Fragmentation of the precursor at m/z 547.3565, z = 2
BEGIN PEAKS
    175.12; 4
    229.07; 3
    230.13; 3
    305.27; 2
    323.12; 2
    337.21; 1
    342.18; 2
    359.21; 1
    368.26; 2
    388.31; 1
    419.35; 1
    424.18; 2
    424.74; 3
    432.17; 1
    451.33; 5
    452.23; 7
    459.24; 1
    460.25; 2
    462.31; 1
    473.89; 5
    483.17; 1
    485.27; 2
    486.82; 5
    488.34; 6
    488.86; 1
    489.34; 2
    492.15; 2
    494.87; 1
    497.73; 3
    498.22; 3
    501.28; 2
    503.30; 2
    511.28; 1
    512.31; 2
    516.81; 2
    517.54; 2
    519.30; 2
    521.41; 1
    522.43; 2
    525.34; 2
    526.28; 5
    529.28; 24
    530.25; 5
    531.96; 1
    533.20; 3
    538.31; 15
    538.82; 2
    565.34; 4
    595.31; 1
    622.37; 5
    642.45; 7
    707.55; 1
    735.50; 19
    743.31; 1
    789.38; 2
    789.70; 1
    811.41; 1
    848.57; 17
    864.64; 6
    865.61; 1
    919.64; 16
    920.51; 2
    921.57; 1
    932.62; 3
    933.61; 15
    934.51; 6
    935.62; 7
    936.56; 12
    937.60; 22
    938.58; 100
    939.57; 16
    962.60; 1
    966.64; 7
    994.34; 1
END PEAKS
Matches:
1) (tmtpro)-FLGLLAR, 0.99
Modifications: a TMTpro tag on the N-terminus
Formula: C46[13C]7H89N11[15N]2O11
Precursor error: +0.4 ppm
Explained intensity: 31%
Cleavages seen: 6 of 6
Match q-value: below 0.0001
Observed mass: 1092.698 Da
Residues whose order the peaks leave open: none
Labelled peaks: y1 (175.12) | y2-NH3 (229.07) | y3-NH3 (342.18) | b1 (452.23) | y5 (529.28) | y5 isotope (530.25) | parent-H2O 2+ (538.31) | b2 (565.34) | b3 (622.37) | y6 (642.45) | b4 (735.50) | b5 (848.57) | b6 (919.64) | b6 isotope (920.51)

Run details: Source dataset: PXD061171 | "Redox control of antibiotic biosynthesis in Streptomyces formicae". The sample was taken from Streptomyces formicae. Sample conditions: material: whole-cell biomass; medium: SFM agar; time: 5 days growth. Proteolysis: trypsin. Spectra were acquired by CID fragmentation; the instrument was Orbitrap Eclipse. Fragment tolerance: 0.5 m/z.